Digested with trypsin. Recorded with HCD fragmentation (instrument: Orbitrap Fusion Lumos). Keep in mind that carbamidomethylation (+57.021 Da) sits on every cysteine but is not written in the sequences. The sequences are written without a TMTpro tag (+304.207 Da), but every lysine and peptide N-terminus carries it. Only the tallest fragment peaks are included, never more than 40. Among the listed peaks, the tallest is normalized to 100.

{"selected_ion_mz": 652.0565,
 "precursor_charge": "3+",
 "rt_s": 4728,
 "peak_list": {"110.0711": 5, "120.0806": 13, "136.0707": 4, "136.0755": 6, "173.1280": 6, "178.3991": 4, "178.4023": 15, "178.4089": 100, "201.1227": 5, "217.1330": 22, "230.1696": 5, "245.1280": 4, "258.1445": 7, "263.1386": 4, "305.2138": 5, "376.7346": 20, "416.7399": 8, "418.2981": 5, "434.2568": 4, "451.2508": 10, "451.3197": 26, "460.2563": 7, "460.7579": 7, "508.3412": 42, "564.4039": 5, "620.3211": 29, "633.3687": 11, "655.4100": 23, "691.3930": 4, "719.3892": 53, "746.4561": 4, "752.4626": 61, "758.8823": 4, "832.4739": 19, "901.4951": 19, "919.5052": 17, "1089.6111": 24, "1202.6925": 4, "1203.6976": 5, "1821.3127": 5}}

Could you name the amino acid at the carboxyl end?
Lysine, K.

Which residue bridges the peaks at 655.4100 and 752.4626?
For a gap of 97.0526, the match is proline (P), with residue mass 97.0528.

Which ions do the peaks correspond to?
120.0806: Imm-F, 173.1280: internal IS-CO, 201.1227: internal IS, 217.1330: internal PF-CO, 245.1280: internal PF, 258.1445: internal SLG, 305.2138: intact tag, 376.7346: y4^2, 434.2568: b1, 451.3197: y1, 508.3412: y2, 620.3211: b3, 655.4100: y3, 691.3930: a4, 719.3892: b4, 752.4626: y4, 832.4739: b5, 901.4951: b6-H2O, 919.5052: b6, 1089.6111: b8, 1202.6925: b9, 1203.6976: b9 isotope

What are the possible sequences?
EGEVISLGLPFGK (99%)

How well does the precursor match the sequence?
Since the calculated m/z is 652.0550, the error works out to +2.3 ppm.

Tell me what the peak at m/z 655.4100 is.
The peak at m/z 655.4100 is assigned to y3, which represents the last 3 residues (FGK), charge 1+.

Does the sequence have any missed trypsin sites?
It has none.

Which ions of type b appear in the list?
b1, b3, b4, b5, b6, b8 and b9.